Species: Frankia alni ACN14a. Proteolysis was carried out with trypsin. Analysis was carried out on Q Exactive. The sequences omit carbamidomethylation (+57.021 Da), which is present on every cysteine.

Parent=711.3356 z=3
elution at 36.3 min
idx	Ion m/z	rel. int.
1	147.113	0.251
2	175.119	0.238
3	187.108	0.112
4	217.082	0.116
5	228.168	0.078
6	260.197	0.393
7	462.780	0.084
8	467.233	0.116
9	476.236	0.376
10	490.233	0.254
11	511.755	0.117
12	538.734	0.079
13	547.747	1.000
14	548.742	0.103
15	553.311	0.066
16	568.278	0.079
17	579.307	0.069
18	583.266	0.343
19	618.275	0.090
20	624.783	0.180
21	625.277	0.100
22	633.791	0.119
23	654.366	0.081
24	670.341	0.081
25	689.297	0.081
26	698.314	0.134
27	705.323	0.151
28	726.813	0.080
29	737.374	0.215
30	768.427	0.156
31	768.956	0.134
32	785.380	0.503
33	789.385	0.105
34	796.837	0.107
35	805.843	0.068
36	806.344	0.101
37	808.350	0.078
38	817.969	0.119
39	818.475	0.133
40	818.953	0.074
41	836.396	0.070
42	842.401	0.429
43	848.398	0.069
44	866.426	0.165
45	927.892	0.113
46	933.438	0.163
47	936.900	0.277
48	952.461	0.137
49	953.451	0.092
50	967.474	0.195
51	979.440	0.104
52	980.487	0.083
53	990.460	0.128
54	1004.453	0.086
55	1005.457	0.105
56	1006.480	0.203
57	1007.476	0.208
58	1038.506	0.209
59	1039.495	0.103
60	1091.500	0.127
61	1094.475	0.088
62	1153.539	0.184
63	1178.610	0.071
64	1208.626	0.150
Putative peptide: [Acetyl]-TIRQEDGHDATEGTGFDLK
Reliability: 0.99
Next best: none found
Mods: acetylation on the N-terminus
Protein's organism: Frankia alni
Order not fixed by the main ion series: T1-D6, G15-D17
Annotated peaks: 147.113 y(1), 260.197 y(2), 490.233 b(8)++, 538.734 b(9)-H2O++, 547.747 b(9)++, 579.307 y(5), 583.266 b(10)++, 624.783 b(11)-H2O++, 625.277 b(11)-NH3++, 633.791 b(11)++, 689.297 b(12)-H2O++, 698.314 b(12)++, 705.323 precursor-H2O+++, 726.813 b(13)++, 737.374 y(7), 785.380 b(6), 842.401 b(7), 866.426 y(8), 927.892 b(17)-H2O++, 936.900 b(17)++, 967.474 y(9), 1038.506 y(10), 1094.475 b(9), 1153.539 y(11)